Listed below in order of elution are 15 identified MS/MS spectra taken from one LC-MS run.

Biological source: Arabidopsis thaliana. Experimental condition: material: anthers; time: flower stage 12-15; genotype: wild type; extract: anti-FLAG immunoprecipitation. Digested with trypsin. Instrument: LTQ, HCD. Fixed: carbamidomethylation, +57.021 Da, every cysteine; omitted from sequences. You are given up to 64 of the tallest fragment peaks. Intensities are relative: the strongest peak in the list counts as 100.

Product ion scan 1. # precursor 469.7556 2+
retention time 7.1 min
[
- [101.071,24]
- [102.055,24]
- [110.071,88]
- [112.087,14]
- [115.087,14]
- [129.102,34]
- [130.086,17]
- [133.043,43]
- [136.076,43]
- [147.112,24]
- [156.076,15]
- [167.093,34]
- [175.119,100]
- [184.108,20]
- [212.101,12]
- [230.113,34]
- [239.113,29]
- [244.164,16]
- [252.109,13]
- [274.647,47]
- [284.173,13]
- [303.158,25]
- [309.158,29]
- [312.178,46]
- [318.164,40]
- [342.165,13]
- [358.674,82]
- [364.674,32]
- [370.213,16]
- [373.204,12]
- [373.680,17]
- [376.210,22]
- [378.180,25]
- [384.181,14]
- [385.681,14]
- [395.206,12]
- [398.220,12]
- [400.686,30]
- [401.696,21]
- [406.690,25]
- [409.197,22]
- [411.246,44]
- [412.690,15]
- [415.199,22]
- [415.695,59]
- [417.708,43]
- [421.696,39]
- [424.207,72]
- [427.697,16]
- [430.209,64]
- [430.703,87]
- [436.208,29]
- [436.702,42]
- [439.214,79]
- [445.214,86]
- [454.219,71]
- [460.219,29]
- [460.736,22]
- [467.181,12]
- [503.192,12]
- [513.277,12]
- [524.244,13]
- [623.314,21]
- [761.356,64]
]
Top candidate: QAEVIGGHK (confidence 0.90)
Elemental formula: C40H67N13O13
Order not fixed by the main ion series: Q1-A2, E3-I5
Peak identities: 101.071 is a1, 102.055 is imm(E), 110.071 is imm(H), 129.102 is y1-H2O, 130.086 is y1-NH3, 147.112 is y1, 284.173 is y2, 370.213 is y7(2+), 398.220 is y4

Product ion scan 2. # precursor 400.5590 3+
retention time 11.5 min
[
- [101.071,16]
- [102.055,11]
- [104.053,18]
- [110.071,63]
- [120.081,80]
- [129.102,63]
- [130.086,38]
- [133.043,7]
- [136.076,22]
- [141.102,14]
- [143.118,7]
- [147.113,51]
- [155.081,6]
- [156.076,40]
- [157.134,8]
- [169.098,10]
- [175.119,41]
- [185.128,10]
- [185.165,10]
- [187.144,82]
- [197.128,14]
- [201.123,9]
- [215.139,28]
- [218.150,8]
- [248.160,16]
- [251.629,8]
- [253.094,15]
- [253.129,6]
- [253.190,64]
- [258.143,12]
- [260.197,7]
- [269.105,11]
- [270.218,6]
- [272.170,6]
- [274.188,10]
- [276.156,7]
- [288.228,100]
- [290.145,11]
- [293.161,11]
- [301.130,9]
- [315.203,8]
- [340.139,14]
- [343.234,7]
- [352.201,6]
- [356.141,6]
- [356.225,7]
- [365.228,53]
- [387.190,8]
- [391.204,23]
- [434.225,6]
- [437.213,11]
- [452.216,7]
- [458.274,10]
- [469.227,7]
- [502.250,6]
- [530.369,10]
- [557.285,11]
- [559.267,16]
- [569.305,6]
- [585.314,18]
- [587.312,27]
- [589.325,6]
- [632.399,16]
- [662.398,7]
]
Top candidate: KITIGQGPEEK (confidence 0.90)
Elemental formula: C52H90N14O18
Order not fixed by the main ion series: K1-T3, I4-Q6, P8-E9
Peak identities: 101.071 is imm(Q), 102.055 is imm(E), 129.102 is y1-H2O, 130.086 is y1-NH3, 147.113 is y1, 251.629 is y4(2+), 258.143 is y2-H2O, 276.156 is y2, 343.234 is b3, 387.190 is y3-H2O, 502.250 is y4, 559.267 is y5

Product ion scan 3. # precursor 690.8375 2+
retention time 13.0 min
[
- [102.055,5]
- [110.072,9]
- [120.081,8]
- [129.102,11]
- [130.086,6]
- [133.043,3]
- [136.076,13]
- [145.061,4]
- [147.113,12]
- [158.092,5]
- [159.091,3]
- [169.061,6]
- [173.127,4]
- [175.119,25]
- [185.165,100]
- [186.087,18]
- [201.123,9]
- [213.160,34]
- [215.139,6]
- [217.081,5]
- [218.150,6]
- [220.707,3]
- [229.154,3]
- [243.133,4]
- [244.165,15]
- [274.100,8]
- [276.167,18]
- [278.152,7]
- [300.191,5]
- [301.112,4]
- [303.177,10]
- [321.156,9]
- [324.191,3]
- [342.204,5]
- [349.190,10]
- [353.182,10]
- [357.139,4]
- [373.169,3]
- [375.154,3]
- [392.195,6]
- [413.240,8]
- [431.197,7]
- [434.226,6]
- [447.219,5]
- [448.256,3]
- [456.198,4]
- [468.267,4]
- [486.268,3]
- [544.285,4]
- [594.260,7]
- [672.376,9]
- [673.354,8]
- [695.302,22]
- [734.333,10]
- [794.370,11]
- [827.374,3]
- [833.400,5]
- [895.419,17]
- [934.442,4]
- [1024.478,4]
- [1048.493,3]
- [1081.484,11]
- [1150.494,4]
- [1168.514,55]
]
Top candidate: VISGETVTCSEAK (confidence 0.99)
Elemental formula: C56H97N15O23S
Order not fixed by the main ion series: V1-I2, G4-E5, S10-E11
Peak identities: 102.055 is imm(E), 129.102 is y1-H2O, 130.086 is y1-NH3, 133.043 is imm(C(cam)), 145.061 is int(SG), 147.113 is y1, 185.165 is a2, 201.123 is y2-NH3, 213.160 is b2, 217.081 is int(SE), 218.150 is y2, 300.191 is b3, 375.154 is int(SGET), 434.226 is y4, 594.260 is y5, 695.302 is y6, 794.370 is y7, 895.419 is y8, 1081.484 is y10, 1150.494 is y11-H2O, 1168.514 is y11

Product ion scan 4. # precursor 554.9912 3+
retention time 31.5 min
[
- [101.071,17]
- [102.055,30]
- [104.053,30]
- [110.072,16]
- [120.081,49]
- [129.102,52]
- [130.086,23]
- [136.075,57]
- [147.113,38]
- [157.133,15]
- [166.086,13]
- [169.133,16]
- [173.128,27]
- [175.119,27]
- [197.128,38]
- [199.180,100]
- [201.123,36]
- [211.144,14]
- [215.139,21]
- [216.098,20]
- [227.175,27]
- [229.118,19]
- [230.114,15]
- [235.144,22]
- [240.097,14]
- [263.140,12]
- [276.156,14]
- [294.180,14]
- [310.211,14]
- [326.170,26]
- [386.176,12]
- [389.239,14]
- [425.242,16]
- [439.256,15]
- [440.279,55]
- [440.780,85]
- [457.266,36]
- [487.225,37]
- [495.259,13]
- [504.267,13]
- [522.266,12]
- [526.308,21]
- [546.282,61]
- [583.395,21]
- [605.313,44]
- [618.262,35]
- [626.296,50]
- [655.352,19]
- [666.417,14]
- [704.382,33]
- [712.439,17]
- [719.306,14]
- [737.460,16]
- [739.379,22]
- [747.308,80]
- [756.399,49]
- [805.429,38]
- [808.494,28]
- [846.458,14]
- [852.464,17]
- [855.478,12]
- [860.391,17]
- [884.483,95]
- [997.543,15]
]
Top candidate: KPEVIVAAVTETHIR (confidence 0.90)
Elemental formula: C74H127N21O22
From protein: Berberine bridge enzyme-like 16 (At2g34810, O64745)
Position in protein: 82-96
Order not fixed by the main ion series: K1-V6, T12-I14
Peak identities: 102.055 is imm(E), 110.072 is imm(H), 175.119 is y1, 526.308 is y4, 655.352 is y5, 666.417 is b6, 737.460 is b7, 739.379 is y6-NH3, 756.399 is y6, 808.494 is b8, 855.478 is y7, 997.543 is y9
Probably co-isolated: RNDTMELTVTDIEK, 3+, precursor 555.61. Ions: 147.113 is y1, 276.156 is y2, 386.176 is b3, 389.239 is y3, 487.225 is b4, 504.267 is y4, 605.313 is y5, 704.382 is y6, 747.308 is b6, 805.429 is y7, 860.391 is b7

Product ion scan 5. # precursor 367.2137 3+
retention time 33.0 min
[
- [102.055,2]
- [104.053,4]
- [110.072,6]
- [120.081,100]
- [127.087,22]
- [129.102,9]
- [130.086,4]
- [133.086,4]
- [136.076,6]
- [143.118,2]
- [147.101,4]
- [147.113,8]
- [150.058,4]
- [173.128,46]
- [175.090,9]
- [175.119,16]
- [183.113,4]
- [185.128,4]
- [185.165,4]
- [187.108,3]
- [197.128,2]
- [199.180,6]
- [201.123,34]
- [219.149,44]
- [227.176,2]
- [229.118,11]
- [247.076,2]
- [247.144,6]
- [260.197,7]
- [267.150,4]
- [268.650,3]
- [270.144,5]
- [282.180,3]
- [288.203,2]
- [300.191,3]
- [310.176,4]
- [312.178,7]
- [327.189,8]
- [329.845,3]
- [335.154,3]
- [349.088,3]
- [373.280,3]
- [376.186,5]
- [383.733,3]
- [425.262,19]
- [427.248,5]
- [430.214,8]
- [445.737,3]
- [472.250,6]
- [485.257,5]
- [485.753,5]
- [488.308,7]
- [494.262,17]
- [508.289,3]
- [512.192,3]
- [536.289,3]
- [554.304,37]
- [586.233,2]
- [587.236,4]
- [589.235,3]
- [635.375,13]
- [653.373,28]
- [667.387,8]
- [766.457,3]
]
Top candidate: FVSLVELHR (confidence 0.99)
Elemental formula: C51H82N14O13
Order not fixed by the main ion series: F1-V2
Peak identities: 102.055 is imm(E), 110.072 is imm(H), 120.081 is imm(F), 173.128 is int(SL-CO), 175.119 is y1, 183.113 is int(SL-H2O), 187.108 is int(VS), 201.123 is int(SL), 219.149 is a2, 229.118 is int(VE), 247.144 is b2, 268.650 is y4-H2O(2+), 282.180 is int(VSL-H2O), 300.191 is int(VSL), 312.178 is y2, 327.189 is y5(2+), 383.733 is y6(2+), 425.262 is y3, 427.248 is y7(2+), 536.289 is y4-H2O, 554.304 is y4, 653.373 is y5, 766.457 is y6

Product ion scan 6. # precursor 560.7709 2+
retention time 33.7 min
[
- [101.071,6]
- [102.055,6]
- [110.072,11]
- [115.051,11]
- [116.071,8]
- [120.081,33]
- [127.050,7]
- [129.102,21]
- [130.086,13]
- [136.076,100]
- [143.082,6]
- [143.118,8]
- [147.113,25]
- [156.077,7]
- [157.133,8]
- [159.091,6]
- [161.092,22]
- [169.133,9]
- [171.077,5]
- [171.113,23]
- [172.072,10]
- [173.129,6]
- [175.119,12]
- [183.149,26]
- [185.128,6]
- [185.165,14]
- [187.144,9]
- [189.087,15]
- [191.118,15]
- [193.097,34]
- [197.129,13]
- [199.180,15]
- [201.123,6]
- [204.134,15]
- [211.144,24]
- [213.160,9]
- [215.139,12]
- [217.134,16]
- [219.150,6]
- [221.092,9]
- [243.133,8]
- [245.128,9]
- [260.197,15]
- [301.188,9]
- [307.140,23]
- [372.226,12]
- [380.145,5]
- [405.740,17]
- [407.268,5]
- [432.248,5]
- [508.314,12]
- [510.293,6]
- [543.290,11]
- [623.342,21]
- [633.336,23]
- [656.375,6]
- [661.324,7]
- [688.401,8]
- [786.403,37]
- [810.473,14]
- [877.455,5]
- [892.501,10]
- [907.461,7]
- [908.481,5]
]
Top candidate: GGGYYDTFLK (confidence 0.99)
Elemental formula: C53H73N11O16
Order not fixed by the main ion series: none
Peak identities: 115.051 is b2, 120.081 is imm(F), 129.102 is y1-H2O, 130.086 is y1-NH3, 136.076 is imm(Y), 147.113 is y1, 172.072 is b3, 260.197 is y2, 380.145 is int(YDT), 407.268 is y3, 508.314 is y4, 623.342 is y5, 786.403 is y6

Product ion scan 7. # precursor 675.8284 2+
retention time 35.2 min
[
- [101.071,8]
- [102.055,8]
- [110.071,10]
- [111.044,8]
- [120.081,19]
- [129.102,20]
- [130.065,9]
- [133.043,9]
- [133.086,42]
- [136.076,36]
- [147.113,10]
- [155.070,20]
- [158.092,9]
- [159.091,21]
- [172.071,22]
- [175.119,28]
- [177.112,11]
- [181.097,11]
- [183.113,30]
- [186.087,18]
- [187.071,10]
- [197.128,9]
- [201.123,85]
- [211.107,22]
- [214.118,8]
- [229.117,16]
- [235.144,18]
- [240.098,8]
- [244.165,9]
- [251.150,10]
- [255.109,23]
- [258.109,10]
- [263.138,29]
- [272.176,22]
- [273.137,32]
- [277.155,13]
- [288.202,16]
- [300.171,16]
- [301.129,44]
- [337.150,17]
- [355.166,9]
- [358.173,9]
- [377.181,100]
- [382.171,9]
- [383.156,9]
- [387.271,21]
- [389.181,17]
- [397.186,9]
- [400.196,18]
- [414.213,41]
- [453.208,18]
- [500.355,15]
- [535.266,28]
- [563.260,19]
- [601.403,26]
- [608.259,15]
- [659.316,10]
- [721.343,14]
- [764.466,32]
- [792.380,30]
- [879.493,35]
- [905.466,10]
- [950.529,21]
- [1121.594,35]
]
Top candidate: ADASTIAISCWR (confidence 0.90)
Elemental formula: C57H91N17O19S
Order not fixed by the main ion series: A1-D2, S4-T5, S9-W11
Peak identities: 133.043 is imm(C(cam)), 158.092 is y1-NH3, 159.091 is imm(W), 175.119 is y1, 187.071 is b2, 240.098 is b3-H2O, 258.109 is b3, 608.259 is y4, 721.343 is y5, 792.380 is y6, 905.466 is y7

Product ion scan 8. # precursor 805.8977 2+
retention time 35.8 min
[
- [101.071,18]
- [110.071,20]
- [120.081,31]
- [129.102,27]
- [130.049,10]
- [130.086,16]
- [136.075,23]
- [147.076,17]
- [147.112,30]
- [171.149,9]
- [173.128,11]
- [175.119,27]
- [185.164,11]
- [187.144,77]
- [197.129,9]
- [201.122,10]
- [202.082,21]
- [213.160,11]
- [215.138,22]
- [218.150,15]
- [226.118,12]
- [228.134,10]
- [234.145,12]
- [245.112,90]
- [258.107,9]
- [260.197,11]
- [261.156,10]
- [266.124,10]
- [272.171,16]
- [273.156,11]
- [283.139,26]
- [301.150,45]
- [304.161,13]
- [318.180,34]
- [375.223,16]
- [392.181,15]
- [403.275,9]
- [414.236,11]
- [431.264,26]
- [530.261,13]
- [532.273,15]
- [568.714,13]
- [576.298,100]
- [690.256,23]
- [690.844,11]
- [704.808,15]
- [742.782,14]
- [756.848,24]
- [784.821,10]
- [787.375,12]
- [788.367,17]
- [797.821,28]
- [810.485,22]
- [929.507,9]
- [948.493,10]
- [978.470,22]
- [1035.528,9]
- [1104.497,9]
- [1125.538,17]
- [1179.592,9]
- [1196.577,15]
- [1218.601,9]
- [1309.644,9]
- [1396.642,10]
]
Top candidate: TIGCSYGNLIAEANK (confidence 0.90)
Elemental formula: C68H111N19O24S
Order not fixed by the main ion series: T1-I2, G3-C4, S5-Y6, G7-I10, A11-A13
Peak identities: 129.102 is y1-H2O, 130.086 is y1-NH3, 136.075 is imm(Y), 147.112 is y1, 187.144 is a2, 197.129 is b2-H2O, 215.138 is b2, 261.156 is y2, 532.273 is y5, 929.507 is y9, 1179.592 is y11, 1396.642 is y13

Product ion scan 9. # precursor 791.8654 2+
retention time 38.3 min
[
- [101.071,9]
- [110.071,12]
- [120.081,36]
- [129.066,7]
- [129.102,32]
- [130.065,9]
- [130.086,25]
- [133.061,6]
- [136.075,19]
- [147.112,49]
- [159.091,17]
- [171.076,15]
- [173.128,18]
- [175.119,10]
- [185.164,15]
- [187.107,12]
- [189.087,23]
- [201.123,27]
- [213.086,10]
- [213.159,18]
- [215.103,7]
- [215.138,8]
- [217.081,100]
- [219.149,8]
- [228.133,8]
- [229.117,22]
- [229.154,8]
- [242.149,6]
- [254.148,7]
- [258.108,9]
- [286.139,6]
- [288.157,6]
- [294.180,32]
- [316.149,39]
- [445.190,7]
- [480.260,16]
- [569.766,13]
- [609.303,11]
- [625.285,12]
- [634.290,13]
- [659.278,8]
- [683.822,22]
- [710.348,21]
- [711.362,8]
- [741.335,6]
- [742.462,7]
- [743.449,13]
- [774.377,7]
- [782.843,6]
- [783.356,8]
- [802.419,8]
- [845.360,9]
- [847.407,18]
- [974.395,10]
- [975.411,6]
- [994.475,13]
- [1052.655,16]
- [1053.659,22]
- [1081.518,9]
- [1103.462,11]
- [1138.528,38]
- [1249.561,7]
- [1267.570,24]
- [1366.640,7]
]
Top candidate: TDVEGSFHTEWFK (confidence 0.99)
Elemental formula: C73H99N17O23
From protein: 6-phosphogluconate dehydrogenase, decarboxylating 2 (PGD2, Q9FWA3)
Position in protein: 467-479
Order not fixed by the main ion series: G5-S6
Peak identities: 110.071 is imm(H), 120.081 is imm(F), 129.102 is y1-H2O, 130.086 is y1-NH3, 147.112 is y1, 159.091 is imm(W), 187.107 is int(DV-CO), 189.087 is a2, 201.123 is int(VE-CO), 215.103 is int(DV), 217.081 is b2, 229.117 is int(VE), 286.139 is int(VEG), 288.157 is a3, 294.180 is y2, 316.149 is b3, 445.190 is b4, 480.260 is y3, 569.766 is y9(2+), 609.303 is y4, 625.285 is y10-H2O(2+), 634.290 is y10(2+), 683.822 is y11(2+), 710.348 is y5, 741.335 is y12(2+), 847.407 is y6, 994.475 is y7, 1103.462 is b10, 1138.528 is y9, 1249.561 is y10-H2O, 1267.570 is y10, 1366.640 is y11

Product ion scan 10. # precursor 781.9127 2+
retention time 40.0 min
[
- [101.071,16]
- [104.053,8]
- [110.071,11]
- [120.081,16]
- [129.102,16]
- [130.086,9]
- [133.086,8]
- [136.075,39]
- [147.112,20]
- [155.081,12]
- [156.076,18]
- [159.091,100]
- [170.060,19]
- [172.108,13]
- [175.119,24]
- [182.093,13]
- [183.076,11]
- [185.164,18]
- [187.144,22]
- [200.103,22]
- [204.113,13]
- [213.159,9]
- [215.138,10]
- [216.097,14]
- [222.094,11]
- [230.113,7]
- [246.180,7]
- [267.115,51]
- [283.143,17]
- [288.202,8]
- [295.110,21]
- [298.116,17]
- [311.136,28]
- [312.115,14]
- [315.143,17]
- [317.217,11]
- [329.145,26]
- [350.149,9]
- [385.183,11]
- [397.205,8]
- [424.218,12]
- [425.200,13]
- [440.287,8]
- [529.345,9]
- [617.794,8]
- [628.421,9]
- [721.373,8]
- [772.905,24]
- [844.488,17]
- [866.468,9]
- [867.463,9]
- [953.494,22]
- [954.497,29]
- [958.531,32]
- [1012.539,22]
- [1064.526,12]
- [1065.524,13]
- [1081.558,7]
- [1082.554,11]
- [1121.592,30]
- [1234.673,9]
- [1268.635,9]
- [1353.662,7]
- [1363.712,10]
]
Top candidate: QAELYNSEVQLLR (confidence 0.99)
Elemental formula: C68H111N19O23
Order not fixed by the main ion series: Q1-A2, S7-V9, Q10-L11
Peak identities: 101.071 is a1, 136.075 is imm(Y), 172.108 is a2, 175.119 is y1, 182.093 is b2-H2O, 183.076 is b2-NH3, 200.103 is b2, 288.202 is y2, 311.136 is b3-H2O, 312.115 is b3-NH3, 329.145 is b3, 424.218 is b4-H2O, 425.200 is b4-NH3, 529.345 is y4, 772.905 is precursor-H2O(2+), 844.488 is y7, 958.531 is y8, 1121.592 is y9, 1234.673 is y10, 1363.712 is y11

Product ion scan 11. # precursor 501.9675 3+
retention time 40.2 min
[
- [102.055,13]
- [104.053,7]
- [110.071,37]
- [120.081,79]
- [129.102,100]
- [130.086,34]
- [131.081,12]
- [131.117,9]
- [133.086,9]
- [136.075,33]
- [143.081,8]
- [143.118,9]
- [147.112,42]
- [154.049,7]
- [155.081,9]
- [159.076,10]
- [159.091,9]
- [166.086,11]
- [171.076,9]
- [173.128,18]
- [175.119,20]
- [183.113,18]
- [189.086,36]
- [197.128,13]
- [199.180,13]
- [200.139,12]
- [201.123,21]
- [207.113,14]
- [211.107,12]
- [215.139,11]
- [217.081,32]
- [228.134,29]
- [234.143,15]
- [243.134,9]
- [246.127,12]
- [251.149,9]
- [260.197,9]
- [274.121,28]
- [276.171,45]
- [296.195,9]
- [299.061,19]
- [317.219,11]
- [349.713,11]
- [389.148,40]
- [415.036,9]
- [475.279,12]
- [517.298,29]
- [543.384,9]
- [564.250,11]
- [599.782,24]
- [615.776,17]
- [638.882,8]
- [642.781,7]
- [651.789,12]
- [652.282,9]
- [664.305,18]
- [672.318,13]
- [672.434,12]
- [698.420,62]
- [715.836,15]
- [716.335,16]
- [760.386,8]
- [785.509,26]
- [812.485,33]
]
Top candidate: LNLTIHPVVPSVSK (confidence 0.90)
Elemental formula: C69H118N18O19
Order not fixed by the main ion series: L1-N2, L3-I5, P7-V9, P10-V12
Peak identities: 110.071 is imm(H), 129.102 is y1-H2O, 130.086 is y1-NH3, 147.112 is y1, 200.139 is a2, 211.107 is b2-NH3, 228.134 is b2, 234.143 is y2, 296.195 is int(PVV), 475.279 is y9(2+), 517.298 is y5, 638.882 is y12(2+), 812.485 is y8

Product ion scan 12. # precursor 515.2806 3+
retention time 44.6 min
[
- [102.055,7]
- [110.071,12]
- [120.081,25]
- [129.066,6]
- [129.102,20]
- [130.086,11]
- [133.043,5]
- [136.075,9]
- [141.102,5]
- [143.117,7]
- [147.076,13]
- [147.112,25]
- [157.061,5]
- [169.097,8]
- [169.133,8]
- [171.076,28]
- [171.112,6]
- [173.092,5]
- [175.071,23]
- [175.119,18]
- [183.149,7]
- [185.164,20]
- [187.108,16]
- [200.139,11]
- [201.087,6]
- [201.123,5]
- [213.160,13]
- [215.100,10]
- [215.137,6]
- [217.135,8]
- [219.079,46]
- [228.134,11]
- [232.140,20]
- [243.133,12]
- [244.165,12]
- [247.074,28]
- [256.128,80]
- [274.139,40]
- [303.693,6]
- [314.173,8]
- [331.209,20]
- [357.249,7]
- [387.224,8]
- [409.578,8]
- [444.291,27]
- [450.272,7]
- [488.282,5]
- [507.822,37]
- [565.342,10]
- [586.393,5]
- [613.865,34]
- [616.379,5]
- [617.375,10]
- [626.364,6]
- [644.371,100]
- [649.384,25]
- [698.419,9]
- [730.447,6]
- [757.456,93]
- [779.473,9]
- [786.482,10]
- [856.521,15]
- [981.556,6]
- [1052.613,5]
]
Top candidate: DMAPALRPIEFGVK (confidence 0.90)
Elemental formula: C70H114N18O19S
Order not fixed by the main ion series: D1-M2, A5-E10, F11-V13
Peak identities: 102.055 is imm(E), 120.081 is imm(F), 129.102 is y1-H2O, 130.086 is y1-NH3, 147.112 is y1, 219.079 is a2, 247.074 is b2, 409.578 is y11(3+), 450.272 is y4, 565.342 is y10(2+), 613.865 is y11(2+), 649.384 is y12(2+)
Probably co-isolated: SSVLEALVGR, 2+, precursor 515.80. Ions: 175.071 is b2, 175.119 is y1, 232.140 is y2, 274.139 is b3, 331.209 is y3, 387.224 is b4, 444.291 is y4, 644.371 is y6, 757.456 is y7, 856.521 is y8

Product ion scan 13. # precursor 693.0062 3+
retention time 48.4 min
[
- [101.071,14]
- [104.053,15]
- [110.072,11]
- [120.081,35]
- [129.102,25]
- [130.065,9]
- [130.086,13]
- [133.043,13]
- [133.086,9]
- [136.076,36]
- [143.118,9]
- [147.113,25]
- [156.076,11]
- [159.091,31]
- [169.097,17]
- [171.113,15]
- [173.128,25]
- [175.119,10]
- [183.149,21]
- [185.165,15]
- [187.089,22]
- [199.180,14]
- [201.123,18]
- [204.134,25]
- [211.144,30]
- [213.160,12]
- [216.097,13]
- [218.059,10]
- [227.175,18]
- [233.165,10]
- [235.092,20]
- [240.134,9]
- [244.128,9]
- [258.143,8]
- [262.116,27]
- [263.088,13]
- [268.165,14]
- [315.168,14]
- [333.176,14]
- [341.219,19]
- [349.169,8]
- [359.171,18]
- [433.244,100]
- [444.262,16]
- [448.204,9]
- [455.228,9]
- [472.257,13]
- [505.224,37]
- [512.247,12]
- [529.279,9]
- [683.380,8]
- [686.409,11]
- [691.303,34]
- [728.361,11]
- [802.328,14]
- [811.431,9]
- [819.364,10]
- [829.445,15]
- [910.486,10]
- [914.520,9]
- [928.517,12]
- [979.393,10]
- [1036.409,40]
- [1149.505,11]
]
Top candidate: IGSLSQVSGVLGCQWGDEGK (confidence 0.99)
Elemental formula: C88H141N25O31S
From protein: Adenylosuccinate synthetase, chloroplastic (PURA, Q96529)
Position in protein: 62-81
Order not fixed by the main ion series: I1-G2, L4-G9
Peak identities: 101.071 is imm(Q), 129.102 is y1-H2O, 130.086 is y1-NH3, 133.043 is imm(C(cam)), 143.118 is a2, 147.113 is y1, 159.091 is imm(W), 171.113 is b2, 204.134 is y2, 240.134 is b3-H2O, 244.128 is int(VSG), 258.143 is b3, 315.168 is y3-H2O, 333.176 is y3, 448.204 is y4, 505.224 is y5, 691.303 is y6, 802.328 is y7-NH3, 811.431 is b9-H2O, 819.364 is y7, 829.445 is b9, 928.517 is b10, 979.393 is y8, 1036.409 is y9, 1149.505 is y10

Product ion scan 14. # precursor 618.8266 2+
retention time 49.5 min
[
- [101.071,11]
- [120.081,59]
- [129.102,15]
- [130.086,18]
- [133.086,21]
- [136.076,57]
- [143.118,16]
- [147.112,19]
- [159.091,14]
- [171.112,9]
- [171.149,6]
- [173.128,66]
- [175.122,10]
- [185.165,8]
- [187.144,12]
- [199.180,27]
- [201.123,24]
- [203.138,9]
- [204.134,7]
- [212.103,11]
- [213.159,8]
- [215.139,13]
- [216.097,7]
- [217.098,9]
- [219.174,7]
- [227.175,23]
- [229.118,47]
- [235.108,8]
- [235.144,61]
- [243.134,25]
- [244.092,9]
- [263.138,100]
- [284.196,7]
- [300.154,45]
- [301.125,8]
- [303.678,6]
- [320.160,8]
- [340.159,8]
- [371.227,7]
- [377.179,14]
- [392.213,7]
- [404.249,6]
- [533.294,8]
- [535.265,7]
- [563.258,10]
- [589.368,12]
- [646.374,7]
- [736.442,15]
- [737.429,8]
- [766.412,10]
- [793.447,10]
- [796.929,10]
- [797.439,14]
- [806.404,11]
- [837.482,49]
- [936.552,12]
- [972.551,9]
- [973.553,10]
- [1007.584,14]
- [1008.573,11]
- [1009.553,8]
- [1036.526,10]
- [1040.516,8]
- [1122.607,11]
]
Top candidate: SINEFIESLGK (confidence 0.99)
Elemental formula: C55H89N13O19
Order not fixed by the main ion series: S1-I2, N3-E4, S8-L9
Peak identities: 120.081 is imm(F), 129.102 is y1-H2O, 130.086 is y1-NH3, 147.112 is y1, 173.128 is a2, 201.123 is b2, 204.134 is y2, 404.249 is y4, 533.294 is y5, 646.374 is y6, 793.447 is y7, 1036.526 is y9

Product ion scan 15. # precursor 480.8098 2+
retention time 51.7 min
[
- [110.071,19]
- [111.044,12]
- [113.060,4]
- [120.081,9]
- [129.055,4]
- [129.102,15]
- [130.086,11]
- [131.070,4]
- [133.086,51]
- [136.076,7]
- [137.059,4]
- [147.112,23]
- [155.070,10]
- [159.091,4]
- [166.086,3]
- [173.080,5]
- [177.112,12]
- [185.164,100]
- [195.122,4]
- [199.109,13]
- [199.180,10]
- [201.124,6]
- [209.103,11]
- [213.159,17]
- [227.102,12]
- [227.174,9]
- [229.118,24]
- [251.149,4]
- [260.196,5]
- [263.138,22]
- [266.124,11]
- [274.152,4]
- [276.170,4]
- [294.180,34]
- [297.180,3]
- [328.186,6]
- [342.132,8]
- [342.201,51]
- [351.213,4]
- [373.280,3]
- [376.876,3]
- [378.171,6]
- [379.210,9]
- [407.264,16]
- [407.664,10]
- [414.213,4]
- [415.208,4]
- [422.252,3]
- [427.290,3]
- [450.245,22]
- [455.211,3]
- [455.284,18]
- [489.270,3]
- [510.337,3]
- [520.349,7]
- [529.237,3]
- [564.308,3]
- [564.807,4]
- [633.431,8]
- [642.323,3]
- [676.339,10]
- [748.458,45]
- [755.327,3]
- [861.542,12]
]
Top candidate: VIDLLIFK (confidence 0.99)
Elemental formula: C48H81N9O11
From protein: NADH dehydrogenase [ubiquinone] 1 alpha subcomplex subunit 6 (At3g12260, Q9LHI0)
Position in protein: 74-81
Order not fixed by the main ion series: none
Peak identities: 120.081 is imm(F), 129.102 is y1-H2O, 130.086 is y1-NH3, 147.112 is y1, 185.164 is a2, 213.159 is b2, 276.170 is y2-H2O, 294.180 is y2, 328.186 is b3, 342.201 is int(IDL), 407.264 is y3, 455.284 is int(IDLL), 520.349 is y4, 633.431 is y5, 748.458 is y6, 861.542 is y7
Probably co-isolated: AHGLAPEIPEDLYHLIK, 4+, precursor 479.76. Ions: 209.103 is b2, 260.196 is y2, 266.124 is b3, 373.280 is y3, 379.210 is b4, 450.245 is b5, 510.337 is y4, 676.339 is b7